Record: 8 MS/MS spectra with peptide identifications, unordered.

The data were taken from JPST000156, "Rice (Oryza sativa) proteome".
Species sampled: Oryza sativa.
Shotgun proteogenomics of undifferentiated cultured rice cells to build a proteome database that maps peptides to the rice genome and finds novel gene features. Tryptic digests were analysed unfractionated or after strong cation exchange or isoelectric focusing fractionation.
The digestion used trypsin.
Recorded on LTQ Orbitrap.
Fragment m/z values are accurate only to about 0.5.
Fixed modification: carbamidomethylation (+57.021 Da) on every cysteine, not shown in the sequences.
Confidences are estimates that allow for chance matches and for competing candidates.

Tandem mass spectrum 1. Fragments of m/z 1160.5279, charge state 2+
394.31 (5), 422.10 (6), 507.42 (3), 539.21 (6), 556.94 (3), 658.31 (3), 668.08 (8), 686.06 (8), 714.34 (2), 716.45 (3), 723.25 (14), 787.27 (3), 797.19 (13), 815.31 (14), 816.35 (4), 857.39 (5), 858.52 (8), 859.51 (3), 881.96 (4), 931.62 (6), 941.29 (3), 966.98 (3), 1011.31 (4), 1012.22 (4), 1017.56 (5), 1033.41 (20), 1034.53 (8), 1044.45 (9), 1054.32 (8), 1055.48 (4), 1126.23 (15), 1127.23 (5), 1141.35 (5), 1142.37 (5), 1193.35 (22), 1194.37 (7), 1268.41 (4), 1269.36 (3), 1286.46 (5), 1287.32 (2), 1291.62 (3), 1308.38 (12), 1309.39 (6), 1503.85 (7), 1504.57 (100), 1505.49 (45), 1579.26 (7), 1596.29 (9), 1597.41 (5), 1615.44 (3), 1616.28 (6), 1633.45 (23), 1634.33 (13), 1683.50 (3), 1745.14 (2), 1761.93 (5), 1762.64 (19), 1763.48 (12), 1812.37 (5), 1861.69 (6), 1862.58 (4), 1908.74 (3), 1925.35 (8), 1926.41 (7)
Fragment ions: 539.21 b6-18 | 556.94 b6 | 658.31 a7 | 668.08 b7-18 | 686.06 b7 | 723.25 y6 | 787.27 a8 | 797.19 b8-18 | 815.31 b8 | 816.35 b8 isotope | 881.96 y15^2+ | 966.98 y17^2+ | 1011.31 b10 | 1017.56 y18^2+ | 1033.41 y9 | 1034.53 y9 isotope | 1126.23 b11 | 1127.23 b11 isotope | 1193.35 y10 | 1194.37 y10 isotope | 1268.41 b12-18 | 1269.36 b12-18 isotope | 1286.46 b12 | 1287.32 b12 isotope | 1308.38 y11 | 1309.39 y11 isotope | 1504.57 y13 | 1505.49 y13 isotope | 1596.29 b15 | 1597.41 b15 isotope | 1615.44 y14-18 | 1633.45 y14 | 1634.33 y14 isotope | 1683.50 b16 | 1762.64 y15 | 1763.48 y15 isotope | 1861.69 y16 | 1862.58 y16 isotope | 1908.74 b18-17
Peptide call: EGVTAVEEPVDCPNVSEISCK via the M+1 peak 99%

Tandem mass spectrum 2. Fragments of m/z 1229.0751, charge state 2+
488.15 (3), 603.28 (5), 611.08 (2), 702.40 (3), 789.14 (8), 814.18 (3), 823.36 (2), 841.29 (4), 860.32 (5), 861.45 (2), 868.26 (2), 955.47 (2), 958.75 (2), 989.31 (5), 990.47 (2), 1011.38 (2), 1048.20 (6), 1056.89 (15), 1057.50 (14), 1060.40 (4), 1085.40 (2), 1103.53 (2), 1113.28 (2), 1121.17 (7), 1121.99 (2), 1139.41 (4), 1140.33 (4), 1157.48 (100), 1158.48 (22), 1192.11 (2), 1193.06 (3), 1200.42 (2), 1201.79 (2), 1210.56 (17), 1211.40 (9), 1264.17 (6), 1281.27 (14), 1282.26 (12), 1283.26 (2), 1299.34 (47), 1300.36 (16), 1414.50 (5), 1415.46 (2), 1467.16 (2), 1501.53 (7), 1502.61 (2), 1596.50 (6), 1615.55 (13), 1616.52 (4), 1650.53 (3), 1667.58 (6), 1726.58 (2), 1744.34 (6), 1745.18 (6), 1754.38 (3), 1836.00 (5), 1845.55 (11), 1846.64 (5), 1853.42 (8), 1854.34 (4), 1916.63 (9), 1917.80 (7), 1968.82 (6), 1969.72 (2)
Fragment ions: 488.15 y5 | 603.28 y6 | 611.08 b6 | 702.40 y7 | 789.14 y8 | 841.29 b8 | 860.32 y9 | 861.45 y9 isotope | 989.31 y10 | 990.47 y10 isotope | 1056.89 y22^2+ | 1060.40 y11 | 1157.48 y12 | 1158.48 y12 isotope | 1200.42 a12 | 1210.56 y13-18 or b12-18 | 1281.27 b13-18 | 1282.26 b13-18 isotope | 1299.34 y14 or b13 | 1414.50 y15 | 1415.46 y15 isotope | 1501.53 y16 | 1502.61 y16 isotope | 1596.50 b16 | 1615.55 y17 | 1616.52 y17 isotope | 1650.53 b17-17 | 1667.58 b17 | 1754.38 b18 | 1845.55 y19 | 1846.64 y19 isotope | 1853.42 b19 | 1854.34 b19 isotope | 1916.63 y20 | 1917.80 y20 isotope | 1968.82 b20 | 1969.72 b20 isotope
Peptide call: VDEPVATENSDAAPAEASVDAVNGK via the M+1 peak 98%

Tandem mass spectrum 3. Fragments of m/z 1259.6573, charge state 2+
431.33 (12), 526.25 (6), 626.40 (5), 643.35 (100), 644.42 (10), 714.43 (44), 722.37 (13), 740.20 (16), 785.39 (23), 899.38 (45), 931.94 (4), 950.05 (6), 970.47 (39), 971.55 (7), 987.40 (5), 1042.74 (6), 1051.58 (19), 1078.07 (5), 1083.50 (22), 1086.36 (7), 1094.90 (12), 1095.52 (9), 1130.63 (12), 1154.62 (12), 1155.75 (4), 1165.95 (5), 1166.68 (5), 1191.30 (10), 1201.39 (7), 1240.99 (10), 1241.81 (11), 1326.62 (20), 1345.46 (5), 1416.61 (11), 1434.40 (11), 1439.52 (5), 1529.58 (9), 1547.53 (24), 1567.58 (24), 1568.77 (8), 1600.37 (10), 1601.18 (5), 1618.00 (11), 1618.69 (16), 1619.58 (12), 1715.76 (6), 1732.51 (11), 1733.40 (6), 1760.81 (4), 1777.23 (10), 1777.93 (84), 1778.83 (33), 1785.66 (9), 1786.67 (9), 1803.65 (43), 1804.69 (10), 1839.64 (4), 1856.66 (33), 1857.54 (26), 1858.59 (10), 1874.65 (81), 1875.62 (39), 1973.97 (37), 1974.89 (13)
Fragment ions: 431.33 y3 | 526.25 b6-18 | 626.40 y5-17 | 643.35 y5 | 644.42 y5 isotope | 714.43 y6 | 722.37 b8-18 | 740.20 b8 | 785.39 y7 | 899.38 y8 | 970.47 y9 | 971.55 y9 isotope | 987.40 y20^2+ | 1042.74 y21-18^2+ | 1051.58 y21^2+ | 1083.50 y10 | 1094.90 y22^2+ | 1130.63 y23^2+ | 1154.62 y11 | 1155.75 y11 isotope | 1165.95 y24^2+ | 1201.39 y25^2+ | 1326.62 y13 | 1416.61 b16-18 | 1439.52 y14 | 1567.58 y16 | 1568.77 y16 isotope | 1618.69 b18 | 1619.58 b18 isotope | 1715.76 b19-17 | 1760.81 y18-17 | 1777.93 y18 | 1778.83 y18 isotope | 1803.65 b20 | 1804.69 b20 isotope | 1874.65 b21 | 1875.62 b21 isotope | 1973.97 y20 | 1974.89 y20 isotope
Peptide call: DAAASQPVPIGALATALANAAPDQQR via the M+1 peak 99%

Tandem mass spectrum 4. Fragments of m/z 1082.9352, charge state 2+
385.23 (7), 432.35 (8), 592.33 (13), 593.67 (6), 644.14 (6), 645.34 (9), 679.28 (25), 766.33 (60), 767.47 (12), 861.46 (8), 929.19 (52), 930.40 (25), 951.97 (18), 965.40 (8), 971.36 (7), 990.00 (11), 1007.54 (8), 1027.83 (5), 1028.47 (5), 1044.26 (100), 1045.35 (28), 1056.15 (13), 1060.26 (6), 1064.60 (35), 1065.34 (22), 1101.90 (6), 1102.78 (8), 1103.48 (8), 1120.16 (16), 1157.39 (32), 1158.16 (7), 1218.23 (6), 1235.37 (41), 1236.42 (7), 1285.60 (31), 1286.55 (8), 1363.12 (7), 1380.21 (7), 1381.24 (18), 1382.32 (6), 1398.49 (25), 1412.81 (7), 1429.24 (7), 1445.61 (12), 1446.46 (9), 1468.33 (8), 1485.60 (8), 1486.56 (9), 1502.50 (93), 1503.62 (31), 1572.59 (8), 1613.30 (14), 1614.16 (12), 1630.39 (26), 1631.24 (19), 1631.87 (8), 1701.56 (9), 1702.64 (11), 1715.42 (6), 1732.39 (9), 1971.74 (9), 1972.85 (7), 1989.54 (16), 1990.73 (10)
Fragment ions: 432.35 y3 | 592.33 y4 | 644.14 b6-18 | 645.34 b6-17 | 679.28 y5 | 766.33 y6 | 767.47 y6 isotope | 929.19 y7 | 951.97 y16^2+ | 1044.26 y8 | 1045.35 y8 isotope | 1103.48 b10-17 | 1120.16 b10 | 1157.39 y9 | 1218.23 b11-17 | 1235.37 b11 | 1236.42 b11 isotope | 1285.60 y10 | 1286.55 y10 isotope | 1398.49 b12 | 1445.61 y11 | 1446.46 y11 isotope | 1468.33 b13-17 | 1502.50 y12 | 1503.62 y12 isotope | 1572.59 b14 | 1630.39 y13 | 1631.24 y13 isotope | 1701.56 y14 | 1702.64 y14 isotope | 1715.42 b15-17 | 1732.39 b15 | 1971.74 b17-18 | 1972.85 b17-18 isotope | 1989.54 b17 | 1990.73 b17 isotope
Peptide call: TCNSAQGCQIDYSSCWAR via the M+1 peak 99%

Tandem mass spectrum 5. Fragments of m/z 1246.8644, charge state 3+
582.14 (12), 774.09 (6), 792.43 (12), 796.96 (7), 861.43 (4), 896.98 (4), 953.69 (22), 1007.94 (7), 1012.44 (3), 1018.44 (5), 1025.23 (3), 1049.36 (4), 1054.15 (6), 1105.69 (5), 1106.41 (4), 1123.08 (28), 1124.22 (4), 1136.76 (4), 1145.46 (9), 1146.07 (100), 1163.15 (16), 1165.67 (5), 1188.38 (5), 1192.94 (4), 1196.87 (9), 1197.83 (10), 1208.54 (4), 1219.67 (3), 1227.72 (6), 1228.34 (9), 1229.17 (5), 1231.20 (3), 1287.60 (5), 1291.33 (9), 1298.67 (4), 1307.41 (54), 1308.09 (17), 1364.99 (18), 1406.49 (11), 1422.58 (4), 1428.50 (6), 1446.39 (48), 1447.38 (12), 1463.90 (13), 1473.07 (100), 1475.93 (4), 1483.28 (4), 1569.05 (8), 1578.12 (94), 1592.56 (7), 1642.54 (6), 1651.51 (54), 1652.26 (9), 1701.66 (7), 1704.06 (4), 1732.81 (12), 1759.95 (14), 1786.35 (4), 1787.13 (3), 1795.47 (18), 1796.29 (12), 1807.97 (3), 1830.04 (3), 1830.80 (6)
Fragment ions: 582.14 b5 | 792.43 b7 | 896.98 y18^2+ | 953.69 y20^2+ | 1018.44 y21^2+ | 1049.36 y9 | 1106.41 y10 | 1136.76 y24-18^2+ | 1146.07 y24^2+ | 1163.15 y11 | 1287.60 b26^2+ | 1291.33 y13 | 1307.41 y27^2+ | 1364.99 y28^2+ | 1406.49 y14 | 1422.58 y29^2+ | 1428.50 b13-18 | 1446.39 b13 | 1447.38 b13 isotope | 1463.90 y30-18^2+ | 1473.07 y30^2+ | 1569.05 y32-18^2+ | 1578.12 y32^2+ | 1592.56 y16 | 1642.54 y33-18^2+ | 1651.51 y33^2+ | 1701.66 b16 | 1732.81 y34^2+ | 1759.95 b35^2+ | 1795.47 b36^2+ | 1830.80 b17
Peptide call: GTIYFPITDDPPEPSAEGGAEGEDGAGGDDDEEDIAK via the M+2 peak 99%

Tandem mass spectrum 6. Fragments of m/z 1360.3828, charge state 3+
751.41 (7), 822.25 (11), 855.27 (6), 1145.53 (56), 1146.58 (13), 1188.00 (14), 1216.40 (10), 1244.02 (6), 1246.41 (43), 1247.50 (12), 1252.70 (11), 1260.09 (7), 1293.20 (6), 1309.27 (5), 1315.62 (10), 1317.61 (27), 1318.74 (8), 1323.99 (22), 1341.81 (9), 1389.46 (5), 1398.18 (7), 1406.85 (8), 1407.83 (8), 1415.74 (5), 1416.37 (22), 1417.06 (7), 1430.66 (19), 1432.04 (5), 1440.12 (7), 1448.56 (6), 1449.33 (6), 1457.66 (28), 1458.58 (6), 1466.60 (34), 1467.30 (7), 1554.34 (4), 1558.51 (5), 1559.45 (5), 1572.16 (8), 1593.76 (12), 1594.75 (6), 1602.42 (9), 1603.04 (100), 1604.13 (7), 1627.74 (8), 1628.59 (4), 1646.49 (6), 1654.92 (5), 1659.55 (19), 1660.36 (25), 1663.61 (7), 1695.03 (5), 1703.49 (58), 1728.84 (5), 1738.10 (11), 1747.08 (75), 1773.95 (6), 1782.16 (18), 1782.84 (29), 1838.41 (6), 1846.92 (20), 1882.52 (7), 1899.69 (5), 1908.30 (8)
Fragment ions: 822.25 y8 | 855.27 b9-18 | 1145.53 y11 | 1146.58 y11 isotope | 1188.00 y24^2+ | 1216.40 b23^2+ | 1246.41 y12 | 1247.50 y12 isotope | 1252.70 y25^2+ | 1260.09 b24^2+ | 1309.27 y26^2+ | 1315.62 b26-17^2+ or b26-18^2+ | 1317.61 y13 | 1318.74 y13 isotope | 1323.99 b26^2+ | 1416.37 b28^2+ | 1430.66 y14 | 1457.66 b29-18^2+ | 1466.60 b29^2+ | 1554.34 y30^2+ | 1572.16 b31^2+ | 1593.76 y31-18^2+ | 1603.04 y31^2+ | 1627.74 y17-18 | 1628.59 y17-18 isotope | 1654.92 b33-18^2+ | 1659.55 y32^2+ | 1703.49 y33^2+ | 1747.08 y34^2+ | 1782.84 y35^2+ | 1846.92 y36^2+ | 1882.52 y37^2+ | 1908.30 b38^2+
Peptide call: AELAEASSNPETFLLEALHSTGYSGALATPLIASESSVSR via the M+2 peak 99%

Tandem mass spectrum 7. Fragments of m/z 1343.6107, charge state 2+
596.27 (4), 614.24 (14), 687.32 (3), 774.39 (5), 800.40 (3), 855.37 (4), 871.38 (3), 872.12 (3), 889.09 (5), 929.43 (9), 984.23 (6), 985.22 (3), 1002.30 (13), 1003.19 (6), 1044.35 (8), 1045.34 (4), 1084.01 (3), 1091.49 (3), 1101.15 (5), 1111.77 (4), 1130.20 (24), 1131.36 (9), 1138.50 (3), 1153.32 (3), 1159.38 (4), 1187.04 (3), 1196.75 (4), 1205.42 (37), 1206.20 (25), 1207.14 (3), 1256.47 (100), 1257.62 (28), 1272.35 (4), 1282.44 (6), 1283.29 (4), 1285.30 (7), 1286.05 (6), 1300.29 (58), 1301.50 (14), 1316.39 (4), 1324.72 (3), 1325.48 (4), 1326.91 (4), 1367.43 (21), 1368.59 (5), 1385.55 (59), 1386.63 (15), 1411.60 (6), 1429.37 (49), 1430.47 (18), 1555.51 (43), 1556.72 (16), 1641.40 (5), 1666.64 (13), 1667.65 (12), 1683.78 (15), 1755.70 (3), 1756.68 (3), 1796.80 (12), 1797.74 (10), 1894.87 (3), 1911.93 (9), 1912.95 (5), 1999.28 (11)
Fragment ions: 687.32 y6 | 774.39 b7 | 800.40 y7 | 871.38 b8-18 | 889.09 b8 | 929.43 y8 | 984.23 b9-18 | 985.22 b9-18 isotope | 1002.30 b9 | 1003.19 b9 isotope | 1044.35 y9 | 1045.34 y9 isotope | 1130.20 b10 | 1131.36 b10 isotope | 1205.42 y22^2+ | 1256.47 y11 | 1257.62 y11 isotope | 1282.44 b12-18 | 1283.29 b12-18 isotope | 1300.29 b12 | 1367.43 y12-18 | 1385.55 y12 | 1386.63 y12 isotope | 1411.60 b13-18 | 1429.37 b13 | 1430.47 b13 isotope | 1555.51 y14 | 1641.40 b15 | 1666.64 y15-17 | 1667.65 y15-17 isotope | 1683.78 y15 | 1796.80 y16 | 1797.74 y16 isotope | 1894.87 y17-17 | 1911.93 y17 | 1912.95 y17 isotope
Peptide call: DCPLCGADIQGIEPDDELQGLVDR via the M+1 peak 99%

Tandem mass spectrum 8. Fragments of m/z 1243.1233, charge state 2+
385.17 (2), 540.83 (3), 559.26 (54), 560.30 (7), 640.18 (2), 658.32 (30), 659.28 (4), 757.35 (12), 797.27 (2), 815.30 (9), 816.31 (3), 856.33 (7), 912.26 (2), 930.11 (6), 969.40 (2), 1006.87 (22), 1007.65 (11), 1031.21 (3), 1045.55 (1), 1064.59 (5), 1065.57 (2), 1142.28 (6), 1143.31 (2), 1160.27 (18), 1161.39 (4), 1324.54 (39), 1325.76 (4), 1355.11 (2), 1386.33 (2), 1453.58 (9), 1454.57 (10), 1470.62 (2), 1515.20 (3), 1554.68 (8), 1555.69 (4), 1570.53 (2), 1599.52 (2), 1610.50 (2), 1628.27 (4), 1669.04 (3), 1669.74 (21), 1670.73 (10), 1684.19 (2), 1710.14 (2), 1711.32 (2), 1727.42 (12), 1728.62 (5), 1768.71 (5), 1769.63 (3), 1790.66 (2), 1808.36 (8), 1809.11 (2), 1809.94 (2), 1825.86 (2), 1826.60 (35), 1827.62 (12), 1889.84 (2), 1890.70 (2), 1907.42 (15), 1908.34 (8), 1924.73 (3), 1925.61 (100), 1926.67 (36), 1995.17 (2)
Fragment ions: 559.26 y5 | 560.30 y5 isotope | 658.32 y6 | 659.28 y6 isotope | 757.35 y7 | 797.27 b8-18 | 815.30 b8 | 816.31 b8 isotope | 856.33 y8 | 912.26 b9-18 | 930.11 b9 | 969.40 y9 | 1006.87 y18^2+ | 1031.21 b10 | 1064.59 y19^2+ | 1142.28 b11-18 | 1143.31 b11-18 isotope | 1160.27 b11 | 1161.39 b11 isotope | 1324.54 y12 | 1453.58 y13 | 1554.68 y14 | 1555.69 y14 isotope | 1610.50 b15-18 | 1669.74 y15 | 1670.73 y15 isotope | 1727.42 b16 | 1768.71 y16 | 1769.63 y16 isotope | 1826.60 b17 | 1827.62 b17 isotope | 1925.61 b18 | 1926.67 b18 isotope
Peptide call: GALDDPFVDTEPEELVVVPSDLK via the M+1 peak 99%